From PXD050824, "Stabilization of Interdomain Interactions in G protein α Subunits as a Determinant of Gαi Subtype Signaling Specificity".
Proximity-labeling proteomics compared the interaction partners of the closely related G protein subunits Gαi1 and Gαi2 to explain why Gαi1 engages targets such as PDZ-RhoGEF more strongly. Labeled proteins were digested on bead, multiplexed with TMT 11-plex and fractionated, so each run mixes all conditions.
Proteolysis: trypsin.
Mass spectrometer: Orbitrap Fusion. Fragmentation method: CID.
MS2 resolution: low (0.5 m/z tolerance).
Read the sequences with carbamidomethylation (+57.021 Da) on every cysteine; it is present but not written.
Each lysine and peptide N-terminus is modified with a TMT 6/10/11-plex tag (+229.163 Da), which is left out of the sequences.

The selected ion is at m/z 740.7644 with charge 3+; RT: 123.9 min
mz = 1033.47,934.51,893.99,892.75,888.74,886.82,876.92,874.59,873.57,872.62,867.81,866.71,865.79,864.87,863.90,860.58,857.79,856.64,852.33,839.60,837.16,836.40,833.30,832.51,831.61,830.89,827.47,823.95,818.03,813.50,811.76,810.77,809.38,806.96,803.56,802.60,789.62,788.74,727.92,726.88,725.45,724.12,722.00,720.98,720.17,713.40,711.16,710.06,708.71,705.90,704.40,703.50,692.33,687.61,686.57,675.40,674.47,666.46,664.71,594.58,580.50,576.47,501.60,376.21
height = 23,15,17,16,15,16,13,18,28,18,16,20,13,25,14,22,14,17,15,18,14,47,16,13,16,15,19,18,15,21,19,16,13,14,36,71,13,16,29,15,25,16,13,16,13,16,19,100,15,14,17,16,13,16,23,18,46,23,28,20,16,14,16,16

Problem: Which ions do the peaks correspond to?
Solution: y1 +K = 376.21, y3 +SL = 576.47, y5 +PE = 802.60, y6 +A = 873.57, y7 +C = 1033.47, b2 +KV = 686.57, b5++ +PFA = 501.60, b6++ +W = 594.58, b7++ +C = 674.47, b8++ +A = 710.06, b11++ +PES = 866.71, y5 M+1 = 803.56, y6 M+1 = 874.59

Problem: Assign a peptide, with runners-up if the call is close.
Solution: KVPFAWCAPESLK 0.99

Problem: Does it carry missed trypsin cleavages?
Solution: Missed sites: 1, after K1.

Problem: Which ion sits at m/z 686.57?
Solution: The ion b2 accounts for m/z 686.57: the first 2 residues (KV), charge 1+.

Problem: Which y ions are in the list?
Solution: y1, y3, y5, y6 and y7.

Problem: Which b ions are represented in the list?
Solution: b2, b5, b6, b7, b8 and b11.